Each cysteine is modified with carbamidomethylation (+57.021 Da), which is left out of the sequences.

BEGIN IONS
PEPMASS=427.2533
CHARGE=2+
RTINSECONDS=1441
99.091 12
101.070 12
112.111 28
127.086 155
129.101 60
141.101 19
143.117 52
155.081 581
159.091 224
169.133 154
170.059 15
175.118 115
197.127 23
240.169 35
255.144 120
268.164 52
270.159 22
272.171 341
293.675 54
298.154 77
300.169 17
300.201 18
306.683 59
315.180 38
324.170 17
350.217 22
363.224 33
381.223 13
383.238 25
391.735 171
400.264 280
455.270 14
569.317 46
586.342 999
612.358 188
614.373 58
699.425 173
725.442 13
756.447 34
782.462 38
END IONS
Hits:
* (+26)-AGIWKPR - 75%
Neutral mass: 852.492 Da
Ions assigned:
mz,ion
127.086,a2
155.081,b2
159.091,W immonium
175.118,y1
240.169,a3
255.144,y2-NH3
268.164,b3
272.171,y2
293.675,y4²⁺
300.169,IW internal
315.180,WK internal
350.217,y5²⁺
383.238,y3-NH3
400.264,y3
569.317,y4-NH3
586.342,y4
699.425,y5
756.447,y6

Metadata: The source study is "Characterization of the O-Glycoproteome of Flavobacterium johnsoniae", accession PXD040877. The material is from Flavobacterium johnsoniae UW101. Experimental condition: strain: UW101; material: soluble fraction; extract: SDS-PAGE gel bands, trypsin digest. enzyme=trypsin. These spectra were measured on Orbitrap Fusion Lumos.